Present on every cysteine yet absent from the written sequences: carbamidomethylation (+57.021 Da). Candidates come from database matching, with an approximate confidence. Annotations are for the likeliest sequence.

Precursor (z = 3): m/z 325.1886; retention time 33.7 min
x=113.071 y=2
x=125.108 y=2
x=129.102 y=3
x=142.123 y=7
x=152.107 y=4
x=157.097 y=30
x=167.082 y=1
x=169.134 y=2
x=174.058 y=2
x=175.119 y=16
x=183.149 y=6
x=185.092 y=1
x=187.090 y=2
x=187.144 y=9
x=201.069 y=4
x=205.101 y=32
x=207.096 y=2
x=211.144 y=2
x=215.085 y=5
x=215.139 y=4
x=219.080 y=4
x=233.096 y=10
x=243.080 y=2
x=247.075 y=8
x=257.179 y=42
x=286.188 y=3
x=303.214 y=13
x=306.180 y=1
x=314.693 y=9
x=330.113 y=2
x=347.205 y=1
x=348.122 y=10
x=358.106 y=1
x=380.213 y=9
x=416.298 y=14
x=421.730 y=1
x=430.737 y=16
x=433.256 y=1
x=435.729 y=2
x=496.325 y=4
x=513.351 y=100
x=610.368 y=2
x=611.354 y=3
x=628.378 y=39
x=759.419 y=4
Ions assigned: 513.351 is y4, 257.179 is y4++, 628.378 is y5, 205.101 is internal-TM-CO, 430.737 is y7++, 175.119 is y1, 416.298 is y3, 303.214 is y2, 233.096 is internal-TM, 348.122 is internal-TMD, 187.144 is a2, 314.693 is y5++, 380.213 is y6++, 247.075 is internal-MD, 183.149 is internal-PI-CO, 215.085 is internal-TM-H2O, 496.325 is y4-NH3, 215.139 is b2, 219.080 is internal-MD-CO, 759.419 is y6, 286.188 is y2-NH3, 611.354 is y5-NH3, 610.368 is y5-H2O, 211.144 is internal-PI, 330.113 is internal-TMD-H2O, 306.180 is y5-NH3++, 421.730 is y7-H2O++
Top candidate: LTMDPIKR (confidence 99%)
Formula: C42H76N12O12S
Share of listed intensity explained: 84%
Bonds covered: 7 of 7
Taxon: Homo sapiens

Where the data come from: The sample material stems from Homo sapiens. The fragments were produced by HCD.